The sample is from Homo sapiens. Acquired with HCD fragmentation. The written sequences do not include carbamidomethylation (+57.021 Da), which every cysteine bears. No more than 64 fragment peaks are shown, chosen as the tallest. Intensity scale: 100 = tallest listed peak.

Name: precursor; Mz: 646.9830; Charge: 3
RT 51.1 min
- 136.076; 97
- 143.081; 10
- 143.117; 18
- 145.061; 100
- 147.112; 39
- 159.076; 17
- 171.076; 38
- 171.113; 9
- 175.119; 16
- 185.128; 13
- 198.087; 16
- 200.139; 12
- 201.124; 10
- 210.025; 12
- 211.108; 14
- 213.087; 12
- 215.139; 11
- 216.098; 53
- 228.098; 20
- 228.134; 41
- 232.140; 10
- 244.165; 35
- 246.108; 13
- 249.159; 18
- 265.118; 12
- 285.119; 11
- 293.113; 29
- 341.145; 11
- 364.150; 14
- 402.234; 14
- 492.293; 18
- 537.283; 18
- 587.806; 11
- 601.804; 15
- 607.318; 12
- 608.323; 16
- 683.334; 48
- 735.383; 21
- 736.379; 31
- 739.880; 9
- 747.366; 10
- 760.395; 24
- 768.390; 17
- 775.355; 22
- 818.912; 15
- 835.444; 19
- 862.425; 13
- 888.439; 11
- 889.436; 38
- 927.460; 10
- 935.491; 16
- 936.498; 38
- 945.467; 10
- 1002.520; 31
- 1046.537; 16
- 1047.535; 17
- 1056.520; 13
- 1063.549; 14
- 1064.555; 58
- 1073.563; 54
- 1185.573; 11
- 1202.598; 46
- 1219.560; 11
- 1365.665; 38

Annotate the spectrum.
  147.112 y1 +K
  246.108 y4++ +DND
  760.395 y6 +LR
  889.436 y7 +E
  1002.520 y8 +L
  1073.563 y9 +A
  537.283 y9++
  1202.598 y10 +E
  601.804 y10++
  1365.665 y11 +Y
  683.334 y11++
  739.880 y12++ +I
  768.390 y13++ +G
  818.912 y14++ +T
  862.425 y15++ +S
  145.061 b2 +SG
  216.098 b3 +A
  1185.573 y10-NH3
  198.087 b3-H2O
  285.119 b4-H2O
  143.117 internal-GI-CO
  159.076 internal-AS
  171.113 internal-GI
  185.128 internal-AL
  265.118 internal-YE-CO
  293.113 internal-YE
  364.150 internal-YEA
  136.076 imm. Y

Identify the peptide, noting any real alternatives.
SGASTGIYEALELRDNDK
How sure: 99%

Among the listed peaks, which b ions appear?
b2 and b3.

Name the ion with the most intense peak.
It is b2 at m/z 145.061: the first 2 residues (SG), charge 1+.